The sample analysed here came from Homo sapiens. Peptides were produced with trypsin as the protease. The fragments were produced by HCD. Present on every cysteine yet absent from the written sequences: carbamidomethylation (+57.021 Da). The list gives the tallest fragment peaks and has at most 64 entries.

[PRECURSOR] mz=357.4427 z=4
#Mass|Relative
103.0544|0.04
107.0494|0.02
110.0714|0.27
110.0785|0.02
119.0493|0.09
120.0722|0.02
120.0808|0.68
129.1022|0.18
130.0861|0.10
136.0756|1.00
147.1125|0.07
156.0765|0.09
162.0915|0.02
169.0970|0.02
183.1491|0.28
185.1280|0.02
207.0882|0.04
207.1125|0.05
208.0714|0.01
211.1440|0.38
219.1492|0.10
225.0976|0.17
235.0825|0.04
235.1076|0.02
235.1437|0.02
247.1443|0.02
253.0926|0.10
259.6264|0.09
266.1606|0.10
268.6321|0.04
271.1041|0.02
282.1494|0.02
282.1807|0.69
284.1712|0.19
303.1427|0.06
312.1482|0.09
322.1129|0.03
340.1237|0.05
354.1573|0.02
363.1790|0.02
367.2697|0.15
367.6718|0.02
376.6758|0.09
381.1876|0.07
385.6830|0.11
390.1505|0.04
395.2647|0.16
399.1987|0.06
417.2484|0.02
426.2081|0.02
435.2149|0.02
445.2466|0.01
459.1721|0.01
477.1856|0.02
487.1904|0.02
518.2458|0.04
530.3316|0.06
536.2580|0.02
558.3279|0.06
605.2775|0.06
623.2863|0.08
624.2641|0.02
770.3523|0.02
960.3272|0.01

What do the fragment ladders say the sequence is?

Precursor: m/z 357.4427; charge: 4+; neutral mass: 1425.742 Da.

From the C-terminus, the y series, with water plus one proton (19.018) as its origin:
y1 147.1125: +128.0947 = K
y2 284.1712: +137.0587 = H
y3 399.1987: +115.0275 = a mass that would fit D
y4 536.2580: +137.0593 = H
y5 623.2863: +87.0283 = S
y6 770.3523: +147.0660 = F
From the final y ion to the whole peptide (MH+): 656.40 = residues not identified by this step

Reading from the N-terminal end, the b series starts at a proton (1.007):
b2 211.1440: +210.1367 = a gap that fits L/I + P (order open)
b3 282.1807: +71.0367 = A
b4 395.2647: +113.0840 = L/I
b5 558.3279: +163.0632 = Y

Across the two ladders, b 558.3279 to the complement of y 770.3523: 99.08 = V

What the steps support is <gap 210.1367>ALYVFSH<gap 115.0275>HK; they leave the rest open. Read L as L or I.

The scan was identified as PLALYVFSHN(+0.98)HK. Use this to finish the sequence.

PL accounts for the 210.1367 gap (calc. 210.137).
N(+0.98) accounts for the 115.0275 gap (calc. 115.027).
The peptide's calculated mass is 1425.740 Da.

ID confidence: 0.99
Labelled peaks: {"110.07": "Imm-H", "120.08": "Imm-F", "129.10": "y1-H2O", "130.09": "y1-NH3", "136.08": "Imm-Y", "147.11": "y1", "183.15": "a2", "185.13": "int(LA)", "207.09": "int(SH-H2O)", "207.11": "int(FS-CO)", "211.14": "b2", "219.15": "int(VF-CO)", "225.10": "int(SH)", "235.11": "int(FS)", "247.14": "int(VF)", "253.09": "int(HN(+0.98))", "266.16": "y2-H2O", "268.63": "y4 2+", "282.18": "b3", "284.17": "y2", "303.14": "y5-H2O 2+", "312.15": "y5 2+", "322.11": "int(SHN(+0.98)-H2O)", "340.12": "int(SHN(+0.98))", "367.27": "a4", "376.68": "y6-H2O 2+", "381.19": "y3-H2O", "385.68": "y6 2+", "390.15": "int(HN(+0.98)H)", "395.26": "b4", "399.20": "y3", "426.21": "y7-H2O 2+", "435.21": "y7 2+", "477.19": "int(SHN(+0.98)H)", "487.19": "int(FSHN(+0.98))", "518.25": "y4-H2O", "530.33": "a5", "536.26": "y4", "558.33": "b5", "605.28": "y5-H2O", "623.29": "y5", "770.35": "y6"}